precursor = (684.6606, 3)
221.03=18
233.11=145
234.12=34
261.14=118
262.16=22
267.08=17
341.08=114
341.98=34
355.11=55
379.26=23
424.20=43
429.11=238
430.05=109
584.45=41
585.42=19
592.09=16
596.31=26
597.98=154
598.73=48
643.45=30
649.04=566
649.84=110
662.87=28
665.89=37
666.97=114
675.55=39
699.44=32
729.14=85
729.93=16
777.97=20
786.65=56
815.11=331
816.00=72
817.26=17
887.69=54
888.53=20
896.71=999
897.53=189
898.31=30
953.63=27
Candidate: FLYGDGNGKGDNDN(deam)GLGPLK
Posterior probability: 0.80
Assignments:
a2	233.11
b2	261.14
b3	424.20
y6	584.45
y6 isotope	585.42
b5	596.31
y18+++	597.98
y13++	643.45
y7	699.44
y15++	729.14
y16++	786.65
y17++	815.11
y18++	896.71

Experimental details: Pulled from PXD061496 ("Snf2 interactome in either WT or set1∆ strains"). In terms of species, the sample is from Saccharomyces cerevisiae. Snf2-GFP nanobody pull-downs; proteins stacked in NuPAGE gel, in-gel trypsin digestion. Sample details: material: Snf2-GFP affinity purification; extract: GFP nanobody pull-down, in-gel trypsin digest. The proteins had been digested by trypsin. Tandem mass spectra were obtained on Orbitrap Fusion. Fragments were measured at unit resolution, so match them within 0.5 m/z.